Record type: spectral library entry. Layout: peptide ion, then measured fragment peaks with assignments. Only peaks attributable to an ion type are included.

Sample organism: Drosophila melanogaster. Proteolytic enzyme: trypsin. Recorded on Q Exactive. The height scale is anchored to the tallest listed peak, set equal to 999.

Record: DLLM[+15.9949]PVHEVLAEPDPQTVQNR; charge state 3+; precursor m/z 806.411
102.0549 22 imm(E)
175.1182 27 y1
185.0919 28 internal PD-CO
185.1287 15 internal LA
201.0854 17 internal AE
201.1230 60 a2
213.0859 71 internal PD
226.1185 42 internal PQ
229.1181 62 b2
289.1601 28 y2
342.2005 54 b3
412.7190 15 y7-H2O(2+)
413.2176 57 y7-NH3(2+)
417.2195 55 y3
489.2368 14 b4
516.2877 44 y4
617.3368 135 y5
745.3876 18 y6
842.4465 999 y7
951.4590 22 b8
957.4785 19 y8
1050.5132 145 b9
1054.5198 449 y9
1234.6433 26 b11
1363.6704 61 b12
P(correct): 0.99